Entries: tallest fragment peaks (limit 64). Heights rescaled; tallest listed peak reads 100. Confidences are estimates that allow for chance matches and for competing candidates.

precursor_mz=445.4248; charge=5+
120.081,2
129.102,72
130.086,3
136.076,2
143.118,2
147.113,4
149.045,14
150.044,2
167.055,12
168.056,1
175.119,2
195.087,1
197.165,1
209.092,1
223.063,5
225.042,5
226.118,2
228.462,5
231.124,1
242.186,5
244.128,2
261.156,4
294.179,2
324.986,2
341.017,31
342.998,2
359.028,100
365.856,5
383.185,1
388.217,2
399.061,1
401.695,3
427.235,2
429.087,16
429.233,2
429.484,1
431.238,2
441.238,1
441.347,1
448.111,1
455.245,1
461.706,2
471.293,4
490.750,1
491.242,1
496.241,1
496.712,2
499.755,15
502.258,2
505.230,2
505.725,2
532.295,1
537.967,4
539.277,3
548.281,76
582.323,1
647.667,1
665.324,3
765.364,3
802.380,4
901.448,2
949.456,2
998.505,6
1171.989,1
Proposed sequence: KHFEEHNSMNELKQPINK [good]
PTMs: none
Theoretical neutral mass: 2222.0902 Da
Mass error: -1.2 ppm
Share of listed intensity explained: 21%
Bonds covered: 5 of 17
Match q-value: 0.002
Order not shown by the fragments: K1-N7, M9-Q14, P15-I16
Annotation: y1-H2O (129.102), y1 (147.113), y2 (261.156), y4 (471.293), y1-NH3 (130.086), b8++ (505.230), immonium F (120.081), b8-NH3++ (496.712), y2-NH3 (244.128), b7++ (461.706), y5-NH3 (582.323)
Probably mixed in: LKPPVHYNGPSK, charge 3, m/z 446.25; its peaks: b2 (242.186), y4 (388.217), y5 (502.258), y6 (665.324), y7 (802.380), y8 (901.448), y9 (998.505)

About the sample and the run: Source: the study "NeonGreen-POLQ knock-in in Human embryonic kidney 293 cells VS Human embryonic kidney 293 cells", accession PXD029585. Sampled organism(s): Homo sapiens. Conditions of this sample: strain: HEK-293T; material: nuclear extract; extract: mNeonGreen-Trap immunoprecipitation. Protein cleavage by trypsin. Fragmentation was carried out by HCD, with Orbitrap Exploris 480 as the instrument.